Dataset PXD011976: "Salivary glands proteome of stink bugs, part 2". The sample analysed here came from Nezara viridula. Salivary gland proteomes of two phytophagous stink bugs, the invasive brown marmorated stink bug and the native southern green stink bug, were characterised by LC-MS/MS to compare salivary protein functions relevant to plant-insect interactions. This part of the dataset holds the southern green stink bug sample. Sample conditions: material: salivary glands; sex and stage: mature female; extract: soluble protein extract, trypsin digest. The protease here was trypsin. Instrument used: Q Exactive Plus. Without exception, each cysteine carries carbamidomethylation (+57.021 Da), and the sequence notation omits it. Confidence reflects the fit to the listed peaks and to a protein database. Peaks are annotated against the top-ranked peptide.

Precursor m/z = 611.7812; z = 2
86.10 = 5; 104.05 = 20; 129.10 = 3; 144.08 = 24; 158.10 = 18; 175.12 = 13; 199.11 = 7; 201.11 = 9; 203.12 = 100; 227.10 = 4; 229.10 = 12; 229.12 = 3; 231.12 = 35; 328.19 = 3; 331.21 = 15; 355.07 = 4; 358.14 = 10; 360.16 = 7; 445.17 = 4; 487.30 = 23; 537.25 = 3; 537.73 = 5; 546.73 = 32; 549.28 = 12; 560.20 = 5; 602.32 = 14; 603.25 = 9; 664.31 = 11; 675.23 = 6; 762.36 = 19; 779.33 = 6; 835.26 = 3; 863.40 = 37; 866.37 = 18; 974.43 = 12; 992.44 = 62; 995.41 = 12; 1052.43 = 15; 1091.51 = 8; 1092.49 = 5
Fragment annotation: 104.05 -> imm. M, 175.12 -> y1, 203.12 -> a2, 229.12 -> int VE, 231.12 -> b2, 331.21 -> y3, 360.16 -> b3, 487.30 -> y5, 537.25 -> y10-H2O^2, 602.32 -> y6, 762.36 -> y7, 863.40 -> y8, 974.43 -> y9-H2O, 992.44 -> y9, 1091.51 -> y10
Sequence: MVETCN[Deamidated]GVGVR (high)
Modified residues: deamidation on N6
Calculated monoisotopic mass: 1221.5482 Da
Error: -0.3 ppm
Share of listed intensity explained: 61%
Bond coverage: 8 of 10
Neutral mass: 1221.548 Da